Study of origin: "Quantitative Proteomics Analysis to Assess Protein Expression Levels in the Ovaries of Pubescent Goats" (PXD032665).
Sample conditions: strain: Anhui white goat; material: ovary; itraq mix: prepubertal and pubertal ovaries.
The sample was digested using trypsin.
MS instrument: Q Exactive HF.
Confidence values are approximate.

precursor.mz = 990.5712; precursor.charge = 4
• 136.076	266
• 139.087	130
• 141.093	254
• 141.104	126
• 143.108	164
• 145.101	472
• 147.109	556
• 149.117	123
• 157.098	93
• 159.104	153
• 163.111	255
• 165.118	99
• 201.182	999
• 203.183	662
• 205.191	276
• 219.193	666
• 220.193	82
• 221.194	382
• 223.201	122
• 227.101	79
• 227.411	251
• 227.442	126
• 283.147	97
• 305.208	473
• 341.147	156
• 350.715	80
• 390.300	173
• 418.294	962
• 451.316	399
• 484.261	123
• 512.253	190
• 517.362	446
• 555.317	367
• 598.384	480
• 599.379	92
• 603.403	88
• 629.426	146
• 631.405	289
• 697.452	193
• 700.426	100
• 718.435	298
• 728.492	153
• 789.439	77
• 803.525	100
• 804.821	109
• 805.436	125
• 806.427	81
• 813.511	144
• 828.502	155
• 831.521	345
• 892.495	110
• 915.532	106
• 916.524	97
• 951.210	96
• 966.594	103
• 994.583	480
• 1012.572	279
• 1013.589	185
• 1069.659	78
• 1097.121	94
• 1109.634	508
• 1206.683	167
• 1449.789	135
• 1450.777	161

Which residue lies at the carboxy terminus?
It is lysine (K).

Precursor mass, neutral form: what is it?
First m/z − 1.00728, then × 4: 3958.256 Da.

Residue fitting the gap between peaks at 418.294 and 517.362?
The difference is 99.068, which corresponds to valine (V), residue mass 99.068.

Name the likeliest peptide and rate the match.
(itraq8)-LVNSLYPDGSK(itraq8)PVK(itraq8)VPENPPSMVFK(itraq8)
Est. probability: 99%

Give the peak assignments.
b1+ (418.29) | y7+ (1109.63) | b6+ (994.58) | y2+ (598.38) | b2+ (517.36) | y1+ (451.32) | y7++ (555.32) | b5+ (831.52) | b4+ (718.44) | b3+ (631.41) | y6+ (1012.57) | imm Y (136.08) | y3+ (697.45) | int PPSMV (512.25) | a1+ (390.30) | int PEN (341.15) | y4+ (828.50) | int PVK(itraq8)V (728.49) | int K(itraq8)PV (629.43) | b5-H2O+ (813.51) | y5+ (915.53) | a6+ (966.59) | b4-H2O+ (700.43) | a5+ (803.53) | a3+ (603.40) | int PE (227.10) | int PDGSK(itraq8) (789.44)